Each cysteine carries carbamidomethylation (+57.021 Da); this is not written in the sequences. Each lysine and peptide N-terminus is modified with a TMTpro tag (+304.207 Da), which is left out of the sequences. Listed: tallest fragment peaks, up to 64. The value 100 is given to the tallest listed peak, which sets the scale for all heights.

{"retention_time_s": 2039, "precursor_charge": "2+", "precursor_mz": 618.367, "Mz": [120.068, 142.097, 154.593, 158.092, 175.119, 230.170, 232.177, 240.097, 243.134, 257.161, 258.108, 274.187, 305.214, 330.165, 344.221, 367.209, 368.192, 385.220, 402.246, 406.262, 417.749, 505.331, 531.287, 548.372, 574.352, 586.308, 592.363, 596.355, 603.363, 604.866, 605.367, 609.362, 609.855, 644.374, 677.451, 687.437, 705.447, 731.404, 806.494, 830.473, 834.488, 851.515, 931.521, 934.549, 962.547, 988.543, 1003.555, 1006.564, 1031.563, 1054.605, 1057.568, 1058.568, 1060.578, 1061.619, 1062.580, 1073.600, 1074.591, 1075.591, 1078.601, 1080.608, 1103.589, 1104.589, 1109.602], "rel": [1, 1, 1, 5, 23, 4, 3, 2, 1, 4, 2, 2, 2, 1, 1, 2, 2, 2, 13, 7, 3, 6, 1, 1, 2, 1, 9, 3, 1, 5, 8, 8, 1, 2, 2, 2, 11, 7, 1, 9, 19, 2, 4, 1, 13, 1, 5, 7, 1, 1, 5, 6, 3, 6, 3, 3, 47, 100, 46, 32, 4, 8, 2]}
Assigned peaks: 175.119 y1, 834.488 b5, 402.246 y3, 962.547 b6, 705.447 b4, 592.363 b3, 830.473 y7, 609.362 p-H2O²⁺, 731.404 y6, 406.262 b1, 505.331 b2, 1061.619 b7, 158.092 y1-NH3, 257.161 y2-NH3, 305.214 tag ion, 574.352 b3-H2O, 385.220 y3-NH3, 644.374 y5, 274.187 y2, 687.437 b4-H2O, 677.451 a4, 806.494 a5, 330.165 SLE internal, 934.549 a6, 609.855 p-NH3²⁺, 531.287 y4
Candidate peptides:
  TVSLEQVR - 0.99
Modified residues: only the fixed ones; Calculated monoisotopic mass: 1234.7206 Da; Cleavages seen: 7 of 7; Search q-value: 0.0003; Protein: Queuosine 5'-phosphate N-glycosylase/hydrolase (QNG1, G3X8U3); Taxon: Mus musculus; Order not fixed by the main ion series: none

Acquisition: The material is from Mus musculus. Proximity biotinylation with an Arl13b-TurboID knock-in mouse was used to map the proteome of primary cilia in brain and compare it with kidney cilia. Streptavidin-enriched biotinylated proteins from TurboID and control tissues were quantified by multiplexed TMTpro proteomics after high-pH fractionation. Streptavidin bead enrichment of biotinylated proteins, on-bead trypsin digestion, TMTpro labelling, pooling, high-pH reversed-phase fractionation (6 or 12 fractions); nanoLC on Accucore C18 with FAIMS on Orbitrap Exploris 480 or Ascend, HCD MS2. Sample conditions: extract: streptavidin-enriched biotinylated proteins; fraction: fraction 5. Enzyme: trypsin. Ions fragmented via HCD.